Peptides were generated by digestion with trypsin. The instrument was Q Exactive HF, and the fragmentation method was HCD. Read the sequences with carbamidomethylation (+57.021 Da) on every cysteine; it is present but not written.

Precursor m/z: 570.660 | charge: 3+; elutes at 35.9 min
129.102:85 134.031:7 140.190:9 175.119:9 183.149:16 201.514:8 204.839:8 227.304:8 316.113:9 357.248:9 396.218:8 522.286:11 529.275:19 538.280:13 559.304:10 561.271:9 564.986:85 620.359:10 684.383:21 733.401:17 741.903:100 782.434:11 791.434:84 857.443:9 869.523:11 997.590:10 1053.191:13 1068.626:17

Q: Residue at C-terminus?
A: K = lysine.

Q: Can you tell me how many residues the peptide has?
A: Residue count: 15.

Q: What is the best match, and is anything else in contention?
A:
1. KVDEAVAQNNKRPIK - 99%

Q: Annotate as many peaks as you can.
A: 129.102 (y1-H2O) | 316.113 (int DEA) | 357.248 (y3) | 564.986 (parent-NH3+++) | 684.383 (y12++) | 733.401 (y13-NH3++) | 741.903 (y13++) | 782.434 (b14++) | 791.434 (y14++) | 869.523 (y7) | 997.590 (y8) | 1068.626 (y9)

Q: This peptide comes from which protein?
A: Small ribosomal subunit protein uS19 (rpsS, A0A9E4N5J0, Candidatus Thiodiazotropha), residues 18 to 32.

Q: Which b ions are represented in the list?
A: b14.

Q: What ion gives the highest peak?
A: mz=741.903; ion=y13++; description=the last 13 residues (DEAVAQNNKRPIK), charge 2+

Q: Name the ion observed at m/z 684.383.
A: m/z 684.383 = y12++; the last 12 residues (EAVAQNNKRPIK), charge 2+.